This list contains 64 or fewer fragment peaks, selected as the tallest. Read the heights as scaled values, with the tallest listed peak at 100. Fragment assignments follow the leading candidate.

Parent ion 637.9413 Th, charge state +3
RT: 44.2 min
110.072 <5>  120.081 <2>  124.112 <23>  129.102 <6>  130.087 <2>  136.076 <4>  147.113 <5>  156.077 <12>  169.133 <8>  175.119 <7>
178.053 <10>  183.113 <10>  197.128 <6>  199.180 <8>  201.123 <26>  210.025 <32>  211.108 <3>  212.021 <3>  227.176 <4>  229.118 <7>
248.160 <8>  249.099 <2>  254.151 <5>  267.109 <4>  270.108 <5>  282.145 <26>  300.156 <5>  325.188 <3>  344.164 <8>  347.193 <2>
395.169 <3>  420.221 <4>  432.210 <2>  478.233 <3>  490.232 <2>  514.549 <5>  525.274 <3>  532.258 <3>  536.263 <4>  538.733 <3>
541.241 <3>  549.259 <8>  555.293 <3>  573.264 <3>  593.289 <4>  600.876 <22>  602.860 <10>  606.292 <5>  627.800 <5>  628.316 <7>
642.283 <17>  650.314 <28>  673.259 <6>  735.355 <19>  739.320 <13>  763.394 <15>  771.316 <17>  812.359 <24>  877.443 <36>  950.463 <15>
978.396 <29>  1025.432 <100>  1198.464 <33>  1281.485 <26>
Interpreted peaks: 156.077 = y1; 541.241 = y4; 642.283 = y5; 978.396 = y9; 1198.464 = y11; 673.259 = y12²⁺; 771.316 = y14²⁺; 229.118 = b2; 300.156 = b3; 267.109 = y2-NH3; 395.169 = y3-NH3; 739.320 = y14-CH4SO²⁺; 211.108 = b2-H2O; 282.145 = b3-H2O; 201.123 = a2; 344.164 = PVM(ox) internal; 110.072 = immonium H; 136.076 = immonium Y
Putative IDs:
  EVAAPVM(ox)GYGAGETEQQH, carrying a sodium ion in place of a proton (+21.982 Da) at an undetermined site (highly likely)
Protein match: Glycosyltransferase subfamily 4-like N-terminal domain-containing protein (CHLRE_12g516550v5, A0A2K3D3T2); Residues: 375-392; Protein's organism: Chlamydomonas reinhardtii

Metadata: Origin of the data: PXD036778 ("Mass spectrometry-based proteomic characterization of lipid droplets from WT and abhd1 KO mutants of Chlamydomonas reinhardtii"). In terms of species, the sample is from Chlamydomonas reinhardtii. Recorded for this sample: material: isolated lipid droplets; treatment: nitrogen starvation; genotype: abhd1-1 knockout. Cleavage enzyme: trypsin. Instrument of acquisition: Q Exactive HF.